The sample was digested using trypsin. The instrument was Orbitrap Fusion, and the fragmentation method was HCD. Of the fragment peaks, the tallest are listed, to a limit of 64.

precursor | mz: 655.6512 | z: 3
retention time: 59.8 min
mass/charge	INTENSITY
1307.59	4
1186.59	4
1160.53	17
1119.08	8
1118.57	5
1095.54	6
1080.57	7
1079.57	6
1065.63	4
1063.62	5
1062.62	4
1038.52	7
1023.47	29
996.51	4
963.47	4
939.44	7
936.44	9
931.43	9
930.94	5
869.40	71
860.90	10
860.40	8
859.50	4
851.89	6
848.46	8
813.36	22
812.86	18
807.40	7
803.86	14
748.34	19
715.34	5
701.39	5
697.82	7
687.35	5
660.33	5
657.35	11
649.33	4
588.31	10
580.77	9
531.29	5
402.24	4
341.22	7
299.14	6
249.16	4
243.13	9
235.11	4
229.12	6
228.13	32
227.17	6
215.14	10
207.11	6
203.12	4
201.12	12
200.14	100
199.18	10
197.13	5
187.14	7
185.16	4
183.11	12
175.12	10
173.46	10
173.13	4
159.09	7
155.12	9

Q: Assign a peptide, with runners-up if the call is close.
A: NILETSFHSEFEEINR
How sure: 99%

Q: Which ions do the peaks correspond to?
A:
- 175.12: y1
- 402.24: y3
- 531.29: y4
- 660.33: y5
- 807.40: y6
- 936.44: y7
- 1023.47: y8
- 1160.53: y9
- 580.77: y9(2+)
- 1307.59: y10
- 697.82: y11(2+)
- 748.34: y12(2+)
- 812.86: y13(2+)
- 869.40: y14(2+)
- 228.13: b2
- 341.22: b3
- 803.86: y13-H2O(2+)
- 860.40: y14-H2O(2+)
- 860.90: y14-NH3(2+)
- 200.14: a2
- 199.18: int IL-CO
- 207.11: int SF-CO
- 215.14: int LE-CO
- 227.17: int IL
- 235.11: int SF
- 243.13: int LE
- 813.36: y13(2+)+i

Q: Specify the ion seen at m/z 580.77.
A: You are looking at y9(2+) at m/z 580.77, which corresponds to the last 9 residues (HSEFEEINR), charge 2+.

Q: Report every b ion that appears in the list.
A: b2 and b3.

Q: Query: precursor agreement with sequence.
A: Expected m/z 655.6498; deviation +2.1 ppm.